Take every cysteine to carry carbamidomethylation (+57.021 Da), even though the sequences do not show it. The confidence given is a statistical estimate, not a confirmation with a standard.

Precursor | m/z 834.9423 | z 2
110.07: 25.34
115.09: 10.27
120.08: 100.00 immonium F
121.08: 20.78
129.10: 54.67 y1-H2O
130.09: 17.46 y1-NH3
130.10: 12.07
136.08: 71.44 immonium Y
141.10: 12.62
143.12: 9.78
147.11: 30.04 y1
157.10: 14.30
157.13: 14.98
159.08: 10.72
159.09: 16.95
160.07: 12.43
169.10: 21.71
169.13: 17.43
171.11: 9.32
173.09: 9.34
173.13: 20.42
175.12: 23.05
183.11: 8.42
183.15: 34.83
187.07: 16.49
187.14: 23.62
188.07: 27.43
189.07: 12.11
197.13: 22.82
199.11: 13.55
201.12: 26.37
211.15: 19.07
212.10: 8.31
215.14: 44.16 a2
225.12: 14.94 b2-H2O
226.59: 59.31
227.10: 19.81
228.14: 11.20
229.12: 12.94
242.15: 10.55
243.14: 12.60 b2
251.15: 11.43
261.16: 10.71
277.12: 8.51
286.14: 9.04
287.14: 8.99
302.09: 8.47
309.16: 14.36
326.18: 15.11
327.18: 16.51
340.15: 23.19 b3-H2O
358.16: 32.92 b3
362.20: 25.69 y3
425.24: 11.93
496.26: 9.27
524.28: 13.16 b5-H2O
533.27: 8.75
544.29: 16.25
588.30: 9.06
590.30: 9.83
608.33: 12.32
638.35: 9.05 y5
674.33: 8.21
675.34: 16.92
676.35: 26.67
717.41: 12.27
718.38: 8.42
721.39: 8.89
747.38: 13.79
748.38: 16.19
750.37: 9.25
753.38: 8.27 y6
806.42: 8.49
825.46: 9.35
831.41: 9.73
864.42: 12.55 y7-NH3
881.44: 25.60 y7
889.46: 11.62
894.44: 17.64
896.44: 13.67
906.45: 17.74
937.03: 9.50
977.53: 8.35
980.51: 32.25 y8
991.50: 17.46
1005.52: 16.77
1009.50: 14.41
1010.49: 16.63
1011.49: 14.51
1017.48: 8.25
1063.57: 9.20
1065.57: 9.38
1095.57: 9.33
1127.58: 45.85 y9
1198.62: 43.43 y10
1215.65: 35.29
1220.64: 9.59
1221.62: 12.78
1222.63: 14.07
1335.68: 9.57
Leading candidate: ELDIAFVQDYISQK
Confidence in the match: very likely, 90%
Formula: C76H117N17O25
Calculated monoisotopic mass: 1667.8407 Da
Precursor mass error: +17.6 ppm
Measured neutral mass: 1667.870 Da
Order not shown by the fragments: E1-L2, Y10-I11, S12-Q13

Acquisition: The specimen is from Arabidopsis thaliana. Recorded for this sample: strain: Col-0; genotype: wild type; treatment: 15N metabolic labelling. The proteins underwent trypsin digestion. Instrument and fragmentation method: Orbitrap Exploris 240, HCD.